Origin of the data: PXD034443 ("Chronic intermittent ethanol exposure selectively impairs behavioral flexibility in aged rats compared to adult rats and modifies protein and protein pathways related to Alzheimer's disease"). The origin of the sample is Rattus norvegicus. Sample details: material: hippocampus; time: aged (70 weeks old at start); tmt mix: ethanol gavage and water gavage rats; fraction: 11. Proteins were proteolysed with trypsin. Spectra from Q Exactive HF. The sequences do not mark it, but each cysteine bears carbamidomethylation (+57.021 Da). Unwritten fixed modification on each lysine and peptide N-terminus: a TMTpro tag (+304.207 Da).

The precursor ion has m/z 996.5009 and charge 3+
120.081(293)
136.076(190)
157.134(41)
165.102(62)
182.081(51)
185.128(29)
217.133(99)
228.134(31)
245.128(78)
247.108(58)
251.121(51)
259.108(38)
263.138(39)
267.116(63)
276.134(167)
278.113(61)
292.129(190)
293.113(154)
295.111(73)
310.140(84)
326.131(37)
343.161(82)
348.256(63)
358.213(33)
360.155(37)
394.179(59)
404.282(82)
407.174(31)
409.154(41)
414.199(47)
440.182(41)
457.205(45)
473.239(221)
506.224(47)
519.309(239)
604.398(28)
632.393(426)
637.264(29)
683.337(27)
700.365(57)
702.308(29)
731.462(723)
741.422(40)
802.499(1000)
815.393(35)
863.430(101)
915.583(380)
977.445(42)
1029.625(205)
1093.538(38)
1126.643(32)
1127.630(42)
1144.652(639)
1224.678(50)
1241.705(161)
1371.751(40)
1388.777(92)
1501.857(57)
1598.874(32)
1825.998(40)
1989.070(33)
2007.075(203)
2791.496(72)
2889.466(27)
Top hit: VDIVAINDPFIDLNYMVYMFQY (very high, 99%)
Modifications: only the fixed ones | Theoretical neutral mass: 2986.4821 Da | Precursor error: -0.4 ppm | Backbone bonds with an ion: 15 of 21 | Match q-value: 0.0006
Peak labels:
- y1, 182.081
- y2, 310.140
- y3, 457.205
- b1, 404.282
- b2, 519.309
- b3, 632.393
- b4, 731.462
- b5, 802.499
- b6, 915.583
- b7, 1029.625
- b8, 1144.652
- b9, 1241.705
- b10, 1388.777
- b11, 1501.857
- b15, 2007.075
- y2-H2O, 292.129
- y2-NH3, 293.113
- y3-NH3, 440.182
- b8-H2O, 1126.643
- b8-NH3, 1127.630
- b9-NH3, 1224.678
- b10-NH3, 1371.751
- b12-H2O, 1598.874
- b14-H2O, 1825.998
- b15-H2O, 1989.070
- a3, 604.398
- internal AI-CO, 157.134
- internal AI, 185.128
- internal PF-CO, 217.133
- internal IN, 228.134
- internal PF, 245.128
- internal VY, 263.138
- internal YM-CO, 267.116
- internal FQ, 276.134
- internal NY, 278.113
- internal YM, 295.111
- internal IND, 343.161
- internal PFI, 358.213
- internal DPF, 360.155
- internal YMV, 394.179
- internal MFQ, 407.174
- internal NYM, 409.154
- internal AIND, 414.199
- internal DPFI, 473.239
- internal DLNY, 506.224
- internal PFIDLN, 700.365
- Imm-F, 120.081
- Imm-Y, 136.076